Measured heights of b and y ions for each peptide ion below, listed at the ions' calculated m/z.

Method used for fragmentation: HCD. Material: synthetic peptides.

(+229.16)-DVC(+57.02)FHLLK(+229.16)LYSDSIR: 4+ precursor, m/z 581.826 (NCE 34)
175.1190 | 160 y1
288.2030 | 20 y2
345.1971 | 80 b1
375.2350 | 280 y3
444.2656 | 80 b2
444.7154 | 830 b5++
479.6273 | 10 y10+++
490.2620 | 10 y4
491.2880 | 360 b8+++
501.2574 | 250 b6++
525.3137 | 140 y11+++
528.9827 | 210 b9+++
557.7995 | 110 b7++
574.3364 | 100 y12+++
577.2940 | 140 y5
583.3372 | 100 b10+++
604.2962 | 290 b3
605.8533 | 370 y8++
612.3478 | 20 b11+++
627.6800 | 10 y13+++
650.6902 | 200 b12+++
660.7028 | 40 y14+++
662.3953 | 1000 y9++
679.7008 | 90 b13+++
717.3955 | 20 b14+++
718.9374 | 900 y10++
740.3574 | 120 y6
751.3646 | 360 b4
787.4668 | 180 y11++
853.4414 | 90 y7
861.0010 | 20 y12++
888.4235 | 40 b5

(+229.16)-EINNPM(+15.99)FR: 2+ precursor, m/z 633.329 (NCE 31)
175.1190 | 440 y1
322.1874 | 170 y2
359.2128 | 470 b1
472.2969 | 230 b2
586.3398 | 330 b3
680.3185 | 60 y5
700.3827 | 1000 b4
794.3614 | 130 y6
797.4355 | 70 b5
907.4454 | 150 y7
944.4709 | 120 b6
1091.5393 | 100 b7

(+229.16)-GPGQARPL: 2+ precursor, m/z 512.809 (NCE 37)
229.1547 | 619 y2
287.1917 | 238 b1
398.7350 | 1000 b6++
441.2659 | 143 b3
569.3245 | 333 b4
640.3616 | 190 b5
641.3729 | 95 y6
738.4257 | 190 y7
796.4627 | 95 b6

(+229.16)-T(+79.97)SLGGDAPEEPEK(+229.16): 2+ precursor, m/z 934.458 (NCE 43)
376.2757 | 820 y1
411.1842 | 110 b1
498.2162 | 30 b2
505.3183 | 110 y2
602.3711 | 1000 y3
611.3003 | 20 b3
731.4137 | 110 y4
840.3702 | 40 b6
860.4563 | 20 y5
911.4073 | 10 b7
957.5090 | 180 y6
1028.5461 | 80 y7
1200.5946 | 10 y9
1257.6160 | 20 y10

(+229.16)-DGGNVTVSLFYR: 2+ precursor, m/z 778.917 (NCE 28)
175.1190 | 1000 y1
345.1971 | 800 b1
402.2186 | 240 b2
573.2830 | 370 b4
672.3514 | 400 b5
685.3668 | 420 y5
773.3991 | 600 b6
784.4352 | 300 y6
872.4675 | 400 b7
885.4828 | 580 y7
959.4995 | 360 b8
984.5513 | 270 y8
1072.5836 | 340 b9
1212.6372 | 670 y11
1219.6520 | 500 b10
1382.7153 | 500 b11

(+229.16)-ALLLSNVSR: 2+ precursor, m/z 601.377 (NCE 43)
175.1190 | 760 y1
262.1510 | 140 y2
301.2073 | 750 b1
361.2194 | 100 y3
414.2914 | 790 b2
475.2623 | 80 y4
527.3754 | 1000 b3
562.2944 | 170 y5
640.4595 | 540 b4
675.3784 | 210 y6
727.4915 | 360 b5
788.4625 | 230 y7
841.5345 | 390 b6
901.5466 | 240 y8
940.6029 | 30 b7

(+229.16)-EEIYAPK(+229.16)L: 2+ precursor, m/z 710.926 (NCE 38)
359.2128 | 340 b1
488.2554 | 650 b2
489.3598 | 50 y2
586.4125 | 1000 y3
601.3395 | 430 b3
645.3789 | 150 b7++
657.4497 | 370 y4
764.4028 | 470 b4
820.5130 | 210 y5
835.4399 | 480 b5
932.4927 | 10 b6
933.5970 | 70 y6
1062.6396 | 70 y7

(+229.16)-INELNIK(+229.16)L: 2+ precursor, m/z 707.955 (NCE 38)
343.2543 | 706 b1
457.2972 | 294 b2
489.3598 | 735 y2
586.3398 | 676 b3
602.4438 | 294 y3
642.4080 | 684 b7++
699.4238 | 1000 b4
716.4868 | 493 y4
813.4668 | 676 b5
829.5709 | 309 y5
926.5508 | 353 b6
958.6135 | 147 y6
1072.6564 | 515 y7

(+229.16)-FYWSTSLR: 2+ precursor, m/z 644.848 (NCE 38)
175.1190 | 1000 y1
288.2030 | 80 y2
375.2350 | 70 y3
377.2386 | 540 b1
476.2827 | 70 y4
540.3019 | 450 b2
563.3148 | 140 y5
726.3813 | 220 b3
749.3940 | 180 y6
813.4133 | 180 b4
912.4574 | 270 y7
914.4610 | 120 b5
1001.4930 | 150 b6

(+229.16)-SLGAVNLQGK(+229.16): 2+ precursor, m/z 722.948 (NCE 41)
317.2022 | 689 b1
376.2757 | 1000 y1
430.2863 | 689 b2
433.2972 | 552 y2
487.3078 | 586 b3
558.3448 | 862 b4
561.3558 | 396 y3
657.4133 | 362 b5
674.4398 | 241 y4
771.4562 | 689 b6
788.4828 | 310 y5
884.5403 | 155 b7
887.5512 | 103 y6
958.5883 | 52 y7
1012.5989 | 86 b8
1015.6097 | 138 y8
1069.6204 | 34 b9
1128.6938 | 52 y9

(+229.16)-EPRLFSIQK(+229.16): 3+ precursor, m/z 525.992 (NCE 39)
252.6708 | 30 y2++
306.6870 | 330 b3++
309.2128 | 30 y3++
359.2128 | 1000 b1
363.2290 | 30 b4++
376.2757 | 520 y1
436.7632 | 50 b5++
456.2656 | 30 b2
480.2792 | 110 b6++
504.3343 | 720 y2
536.8213 | 50 b7++
600.8505 | 120 b8++
609.3820 | 830 y8++
612.3667 | 20 b3
617.4184 | 180 y3
704.4504 | 220 y4
851.5188 | 70 y5
959.5512 | 10 b6
964.6029 | 40 y6
1072.6353 | 10 b7
1200.6938 | 20 b8

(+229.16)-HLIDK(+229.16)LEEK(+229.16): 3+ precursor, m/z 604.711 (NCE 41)
184.1182 | 20 b1++
367.2291 | 1000 b1
376.2757 | 480 y1
480.3132 | 550 b2
505.3183 | 370 y2
533.3447 | 120 b5++
552.8551 | 600 y5++
589.8867 | 50 b6++
593.3973 | 230 b3
610.3685 | 130 y6++
634.3609 | 360 y3
654.4080 | 110 b7++
666.9106 | 200 y7++
708.4242 | 550 b4
718.9293 | 50 b8++
723.4526 | 350 y8++
747.4450 | 330 y4
1104.7029 | 60 y5
1219.7299 | 60 y6
1332.8138 | 60 y7
1445.8979 | 30 y8

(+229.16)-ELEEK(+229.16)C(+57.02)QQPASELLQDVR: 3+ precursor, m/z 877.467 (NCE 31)
175.1190 | 180 y1
274.1874 | 1000 y2
359.2128 | 100 b1
389.2143 | 40 y3
472.2969 | 30 b2
544.3236 | 70 b5++
564.3064 | 20 y10++
601.3395 | 70 b3
624.3389 | 90 b6++
688.3682 | 200 b7++
743.4410 | 60 y6
752.3975 | 600 b8++
800.9239 | 40 b9++
836.4424 | 140 b10++
879.9585 | 30 b11++
944.4797 | 200 b12++
951.0092 | 50 y14++
959.5156 | 90 y8
1001.0218 | 190 b13++
1015.5305 | 70 y15++
1030.5527 | 60 y9
1057.5638 | 80 b14++
1080.0519 | 40 y16++
1127.6055 | 390 y10
1136.5939 | 50 y17++
1179.1066 | 780 b16++
1228.6407 | 100 b17++
1255.6641 | 70 y11
1503.7877 | 40 b8

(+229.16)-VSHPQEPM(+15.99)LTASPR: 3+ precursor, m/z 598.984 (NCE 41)
175.1190 | 70 y1
272.1717 | 100 y2
277.1684 | 130 b3++
325.6948 | 40 b4++
329.2386 | 310 b1
359.2037 | 70 y3
389.7241 | 240 b5++
396.2076 | 10 y7++
416.2707 | 710 b2
430.2408 | 150 y4
444.7340 | 50 y8++
454.2454 | 110 b6++
502.7718 | 30 b7++
531.2885 | 240 y5
553.3296 | 1000 b3
576.2895 | 20 b8++
644.3726 | 230 y6
650.3823 | 10 b4
778.4409 | 50 b5
791.4080 | 40 y7
888.4608 | 80 y8
907.4835 | 40 b6
1017.5034 | 20 y9